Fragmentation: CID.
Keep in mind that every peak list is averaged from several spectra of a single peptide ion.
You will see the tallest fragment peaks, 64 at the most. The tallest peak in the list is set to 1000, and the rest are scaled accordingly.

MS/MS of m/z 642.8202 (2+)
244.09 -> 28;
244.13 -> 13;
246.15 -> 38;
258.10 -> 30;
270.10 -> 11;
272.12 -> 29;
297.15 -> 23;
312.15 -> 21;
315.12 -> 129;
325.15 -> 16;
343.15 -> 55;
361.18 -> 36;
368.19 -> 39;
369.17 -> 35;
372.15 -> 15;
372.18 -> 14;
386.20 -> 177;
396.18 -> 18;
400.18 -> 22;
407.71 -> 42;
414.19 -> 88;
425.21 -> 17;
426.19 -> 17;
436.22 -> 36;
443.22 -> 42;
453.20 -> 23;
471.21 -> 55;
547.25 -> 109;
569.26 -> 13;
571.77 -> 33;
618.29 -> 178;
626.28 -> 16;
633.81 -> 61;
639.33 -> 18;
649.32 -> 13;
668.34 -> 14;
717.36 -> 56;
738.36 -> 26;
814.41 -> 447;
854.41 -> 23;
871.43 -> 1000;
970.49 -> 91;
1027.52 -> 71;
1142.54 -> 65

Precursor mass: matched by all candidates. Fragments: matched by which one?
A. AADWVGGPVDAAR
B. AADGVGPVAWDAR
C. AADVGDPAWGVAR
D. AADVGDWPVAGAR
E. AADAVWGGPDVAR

AADGVGPVAWDAR (B). The b and y ions that match come to 5 for A, 18 for B, 9 for C, 8 for D and 5 for E.

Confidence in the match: 0.99
Interpreted peaks: 244.09 is int. ADG | 246.15 is y2 | 258.10 is b3 | 272.12 is int. DGV | 315.12 is b4 | 343.15 is int. ADGV | 361.18 is y3 | 386.20 is a5 | 396.18 is b5-H2O | 407.71 is y7²⁺ | 414.19 is b5 | 436.22 is y8²⁺ | 443.22 is a6 | 453.20 is b6-H2O | 471.21 is b6 | 547.25 is y4 | 569.26 is int. PVAWD | 571.77 is y11²⁺ | 618.29 is y5 | 633.81 is p-H2O²⁺ | 649.32 is b8-H2O | 717.36 is y6 | 738.36 is b9 | 814.41 is y7 | 854.41 is y8-NH3 | 871.43 is y8 | 970.49 is y9 | 1027.52 is y10 | 1142.54 is y11